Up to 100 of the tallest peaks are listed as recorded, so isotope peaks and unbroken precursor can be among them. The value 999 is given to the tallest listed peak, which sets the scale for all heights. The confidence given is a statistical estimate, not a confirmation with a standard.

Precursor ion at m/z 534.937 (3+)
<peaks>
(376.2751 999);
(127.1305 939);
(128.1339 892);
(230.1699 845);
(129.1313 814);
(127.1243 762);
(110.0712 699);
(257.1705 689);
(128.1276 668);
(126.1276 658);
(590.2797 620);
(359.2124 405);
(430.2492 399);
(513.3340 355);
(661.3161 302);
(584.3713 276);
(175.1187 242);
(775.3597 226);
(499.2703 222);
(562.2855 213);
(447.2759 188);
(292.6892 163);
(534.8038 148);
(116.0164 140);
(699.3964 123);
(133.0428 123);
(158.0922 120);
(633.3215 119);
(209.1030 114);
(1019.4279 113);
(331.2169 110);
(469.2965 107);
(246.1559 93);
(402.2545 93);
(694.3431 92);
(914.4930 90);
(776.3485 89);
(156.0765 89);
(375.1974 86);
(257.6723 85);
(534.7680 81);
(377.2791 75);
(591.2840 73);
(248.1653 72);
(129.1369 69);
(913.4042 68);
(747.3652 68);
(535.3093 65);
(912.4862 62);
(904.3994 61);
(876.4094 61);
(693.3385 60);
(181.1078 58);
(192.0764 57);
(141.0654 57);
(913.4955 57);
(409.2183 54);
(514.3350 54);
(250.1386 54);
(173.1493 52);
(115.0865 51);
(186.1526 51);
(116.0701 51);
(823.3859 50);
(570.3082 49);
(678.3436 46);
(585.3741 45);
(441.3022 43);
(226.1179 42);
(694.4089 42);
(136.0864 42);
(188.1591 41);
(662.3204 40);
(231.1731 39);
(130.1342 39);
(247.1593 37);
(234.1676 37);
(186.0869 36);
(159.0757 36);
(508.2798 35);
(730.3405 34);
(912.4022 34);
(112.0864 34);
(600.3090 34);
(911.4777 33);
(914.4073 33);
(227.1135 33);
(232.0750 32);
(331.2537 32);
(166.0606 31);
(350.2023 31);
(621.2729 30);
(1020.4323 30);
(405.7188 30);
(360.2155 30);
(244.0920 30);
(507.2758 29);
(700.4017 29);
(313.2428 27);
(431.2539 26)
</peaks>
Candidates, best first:
1. [+229.1629]-EAC[+57.0215]ANEN[+0.9840]AHK[+229.1629] (prob. 99%)
Modifications: a TMT 6/10/11-plex tag on the N-terminus, carbamidomethylation on C3, deamidation on N7 and a TMT 6/10/11-plex tag on K10
Formula: C60[13C]8H109N17[15N]2O23S
Calculated monoisotopic mass: 1601.7874 Da
Explained intensity: 79%
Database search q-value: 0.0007
Order not shown by the fragments: none
Fragment matches: 376.2751 = y1, 513.3340 = y2, 257.1705 = y2++, 584.3713 = y3, 292.6892 = y3++, 699.3964 = y4, 350.2023 = y4++, 359.2124 = b1, 430.2492 = b2, 590.2797 = b3, 661.3161 = b4, 775.3597 = b5, 904.3994 = b6, 1019.4279 = b7, 405.7188 = y5-H2O++, 331.2169 = a1, 402.2545 = a2, 562.2855 = a3, 633.3215 = a4, 747.3652 = a5, 876.4094 = a6, 158.0922 = int AN-CO, 181.1078 = int AH-CO, 186.0869 = int AN, 209.1030 = int AH, 232.0750 = int AC[+57.0215], 244.0920 = int NE, 110.0712 = immonium H, 133.0428 = immonium C(cam), 230.1699 = whole tag, 126.1276 = reporter, 127.1243 = reporter, 127.1305 = reporter, 128.1276 = reporter, 128.1339 = reporter, 129.1313 = reporter, 129.1369 = reporter, 130.1342 = reporter, 231.1731 = whole tag iso1, 257.6723 = y2++ iso1, 360.2155 = b1 iso1, 377.2791 = y1 iso1, 431.2539 = b2 iso1, 514.3350 = y2 iso1, 585.3741 = y3 iso1, 591.2840 = b3 iso1, 662.3204 = b4 iso1, 700.4017 = y4 iso1, 1020.4323 = b7 iso1

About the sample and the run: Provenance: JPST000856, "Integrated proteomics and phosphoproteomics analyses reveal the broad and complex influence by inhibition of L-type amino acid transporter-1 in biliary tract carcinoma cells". The sample under study is from Homo sapiens. The sample: strain: KKU-055; material: biliary tract cancer cells; extract: whole proteome. The proteins underwent trypsin digestion. The mass spectrometer was Q Exactive.